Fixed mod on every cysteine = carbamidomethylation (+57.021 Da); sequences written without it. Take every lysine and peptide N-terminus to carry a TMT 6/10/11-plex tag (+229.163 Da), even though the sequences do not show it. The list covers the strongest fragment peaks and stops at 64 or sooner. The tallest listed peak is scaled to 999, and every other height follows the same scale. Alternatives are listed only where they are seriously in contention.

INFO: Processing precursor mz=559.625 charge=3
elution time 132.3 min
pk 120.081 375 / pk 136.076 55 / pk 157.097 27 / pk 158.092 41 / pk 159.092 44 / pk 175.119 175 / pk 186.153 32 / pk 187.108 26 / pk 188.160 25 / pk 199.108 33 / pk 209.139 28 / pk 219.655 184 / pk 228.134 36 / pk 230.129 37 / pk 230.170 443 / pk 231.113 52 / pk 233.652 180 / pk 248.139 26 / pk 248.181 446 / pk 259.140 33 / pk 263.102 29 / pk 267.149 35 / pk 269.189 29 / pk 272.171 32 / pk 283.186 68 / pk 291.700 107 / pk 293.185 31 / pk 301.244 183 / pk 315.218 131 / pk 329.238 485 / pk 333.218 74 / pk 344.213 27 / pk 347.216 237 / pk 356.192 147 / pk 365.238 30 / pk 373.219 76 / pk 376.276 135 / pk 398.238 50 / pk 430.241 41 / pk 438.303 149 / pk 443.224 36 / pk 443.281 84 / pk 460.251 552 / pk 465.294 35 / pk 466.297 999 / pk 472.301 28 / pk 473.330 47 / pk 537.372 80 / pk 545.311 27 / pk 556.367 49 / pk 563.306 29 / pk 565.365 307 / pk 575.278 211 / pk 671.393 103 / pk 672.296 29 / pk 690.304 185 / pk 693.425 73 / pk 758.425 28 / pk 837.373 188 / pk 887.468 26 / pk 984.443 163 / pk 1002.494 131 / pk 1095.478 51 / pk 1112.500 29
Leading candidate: VHVQFFDDSPTR 0.99
Formula: C73[13C]4H114N19[15N]O22
Theoretical neutral mass: 1675.8521 Da
Intensity explained: 71%
Bonds covered: 10 of 11
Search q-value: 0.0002
Protein match: DNA mismatch repair protein Msh6 (MSH6, P52701)
Precursor neutral mass: 1675.853 Da
What each peak is: y1 (175.12) | y3 (373.22) | y4 (460.25) | y5 (575.28) | y6 (690.30) | y7 (837.37) | y8 (984.44) | y9 (1112.50) | b1 (329.24) | b2 (466.30) | b2²⁺ (233.65) | b3 (565.37) | b3²⁺ (283.19) | b4 (693.43) | b4²⁺ (347.22) | y1-NH3 (158.09) | y2-NH3 (259.14) | y3-NH3 (356.19) | y4-NH3 (443.22) | y6-H2O (672.30) | y9-NH3 (1095.48) | a1 (301.24) | a2 (438.30) | a3 (537.37) | internal PT (199.11) | internal VQ (228.13) | internal FD (263.10) | imm F (120.08) | whole tag (230.17)

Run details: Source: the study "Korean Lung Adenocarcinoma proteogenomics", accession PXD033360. The sample was sourced from Homo sapiens. Experimental condition: material: lung tissue; clinical group: never-smoker lung adenocarcinoma without EGFR or ALK alteration; extract: tryptic peptides, high-pH reversed-phase fraction, global proteome; fraction: 21. The proteins had been digested by trypsin. Instrument: Q Exactive (fragmentation by HCD).